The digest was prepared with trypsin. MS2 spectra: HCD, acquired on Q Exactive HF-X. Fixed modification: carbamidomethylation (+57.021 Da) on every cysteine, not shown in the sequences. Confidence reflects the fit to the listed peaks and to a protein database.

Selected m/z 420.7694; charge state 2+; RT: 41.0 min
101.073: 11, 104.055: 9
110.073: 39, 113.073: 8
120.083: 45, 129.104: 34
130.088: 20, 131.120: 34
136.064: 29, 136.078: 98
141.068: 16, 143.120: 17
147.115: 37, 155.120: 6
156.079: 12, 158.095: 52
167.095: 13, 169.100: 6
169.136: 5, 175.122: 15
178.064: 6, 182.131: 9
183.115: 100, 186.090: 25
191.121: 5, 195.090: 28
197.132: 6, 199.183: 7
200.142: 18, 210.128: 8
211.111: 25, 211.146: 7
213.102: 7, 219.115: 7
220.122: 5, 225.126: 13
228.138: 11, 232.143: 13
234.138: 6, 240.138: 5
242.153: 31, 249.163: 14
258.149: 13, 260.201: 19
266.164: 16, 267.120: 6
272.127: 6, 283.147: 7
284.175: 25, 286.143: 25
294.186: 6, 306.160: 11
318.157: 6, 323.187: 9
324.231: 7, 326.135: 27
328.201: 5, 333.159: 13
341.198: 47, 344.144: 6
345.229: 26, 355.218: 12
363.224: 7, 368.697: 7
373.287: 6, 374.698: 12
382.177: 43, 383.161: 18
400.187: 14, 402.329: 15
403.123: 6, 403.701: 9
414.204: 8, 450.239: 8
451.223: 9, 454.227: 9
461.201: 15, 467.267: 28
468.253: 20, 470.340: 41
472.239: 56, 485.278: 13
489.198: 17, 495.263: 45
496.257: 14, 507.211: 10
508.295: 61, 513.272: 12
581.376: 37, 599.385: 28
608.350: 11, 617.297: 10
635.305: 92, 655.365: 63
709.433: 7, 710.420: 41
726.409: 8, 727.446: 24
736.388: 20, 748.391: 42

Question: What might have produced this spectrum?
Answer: LQEPLLK
Probability: 99%

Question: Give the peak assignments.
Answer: 147.115 y1 +K, 260.201 y2 +L, 373.287 y3 +L, 470.340 y4 +P, 599.385 y5 +E, 727.446 y6 +Q, 242.153 b2 +LQ, 468.253 b4 +EP, 129.104 y1-H2O, 130.088 y1-NH3, 581.376 y5-H2O, 709.433 y6-H2O, 710.420 y6-NH3, 355.218 y6-H2O++, 225.126 b2-NH3, 450.239 b4-H2O, 451.223 b4-NH3, 101.073 imm. Q
Likely interfering peptide: QVDGIIYMGHK [z=3] - 228.138 b2, 284.175 y2, 341.198 y3, 400.187 b4, 472.239 y4, 513.272 b5, 635.305 y5, 748.391 y6